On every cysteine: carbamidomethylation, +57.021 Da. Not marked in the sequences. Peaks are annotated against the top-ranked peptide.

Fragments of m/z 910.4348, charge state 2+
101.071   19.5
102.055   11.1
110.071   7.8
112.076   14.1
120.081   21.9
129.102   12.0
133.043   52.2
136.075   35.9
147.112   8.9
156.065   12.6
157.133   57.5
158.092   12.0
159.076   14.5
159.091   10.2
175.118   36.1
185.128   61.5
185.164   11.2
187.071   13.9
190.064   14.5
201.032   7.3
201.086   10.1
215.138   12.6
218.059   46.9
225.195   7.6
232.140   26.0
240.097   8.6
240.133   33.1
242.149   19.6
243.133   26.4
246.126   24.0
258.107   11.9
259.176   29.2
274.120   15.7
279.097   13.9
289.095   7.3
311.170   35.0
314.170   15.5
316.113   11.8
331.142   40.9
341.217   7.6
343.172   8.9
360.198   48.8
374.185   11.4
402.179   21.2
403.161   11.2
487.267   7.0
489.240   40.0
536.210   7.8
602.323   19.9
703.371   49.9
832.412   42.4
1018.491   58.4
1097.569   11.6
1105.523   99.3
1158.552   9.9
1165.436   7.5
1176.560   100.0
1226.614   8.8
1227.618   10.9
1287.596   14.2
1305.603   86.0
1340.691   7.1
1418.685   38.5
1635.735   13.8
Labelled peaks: y1 = 175.12; y2 = 232.14; y3 = 360.20; y4 = 489.24; y5 = 602.32; y6 = 703.37; y7 = 832.41; y8 = 1018.49; y9 = 1105.52; y10 = 1176.56; y11 = 1305.60; y12 = 1418.69; y14 = 1635.74; b2 = 185.13; b3 = 242.15; b4 = 402.18; y1-NH3 = 158.09; y3-NH3 = 343.17; y10-H2O = 1158.55; y11-H2O = 1287.60; a2 = 157.13; a4 = 374.19; AS internal = 159.08; GC-CO internal = 190.06; EA internal = 201.09; TI internal = 215.14; GC internal = 218.06; EQ-H2O internal = 240.10; LE internal = 243.13; CL-CO internal = 246.13; EQ internal = 258.11; CL internal = 274.12; LEA internal = 314.17; LGC internal = 331.14; CLE internal = 403.16; imm. Q = 101.07; imm. E = 102.06; imm. C(cam) = 133.04; imm. W = 159.09
Rank 1: ALGCLEASWETIEQGR
How sure: secure, 99%
Molecular formula: C77H122N22O27S; Calculated monoisotopic mass: 1818.8570 Da; Mass error: -1.1 ppm; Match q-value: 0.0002; Measured neutral mass: 1818.855 Da; Residues whose order the peaks leave open: A1-L2

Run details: Sample origin: Rattus norvegicus. Recorded for this sample: method: nanoLC-MS/MS, data-dependent acquisition, label-free. Protein digestion was performed with trypsin.